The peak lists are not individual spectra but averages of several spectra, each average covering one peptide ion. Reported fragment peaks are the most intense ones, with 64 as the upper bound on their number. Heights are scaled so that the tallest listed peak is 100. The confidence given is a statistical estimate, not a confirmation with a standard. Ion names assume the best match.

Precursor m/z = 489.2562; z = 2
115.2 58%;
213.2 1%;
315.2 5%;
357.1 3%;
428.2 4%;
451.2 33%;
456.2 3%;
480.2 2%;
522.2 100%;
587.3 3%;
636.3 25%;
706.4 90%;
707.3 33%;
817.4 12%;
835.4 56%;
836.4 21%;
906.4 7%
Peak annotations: 115.2 a2, 315.2 a4, 428.2 a5, 451.2 y3, 456.2 b5, 480.2 precursor-H2O++, 522.2 y4, 706.4 y6, 707.3 y6 isotope, 817.4 y7-H2O, 835.4 y7, 836.4 y7 isotope, 906.4 y8
Possible identities:
- AAEALAEFR [0.99]
PTMs: none | Formula: C43H68N12O14 | Bond coverage: 5 of 8

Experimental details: The material is from Zea mays. Fragmentation was done with HCD. Expect fragment mass errors of up to 0.5 m/z.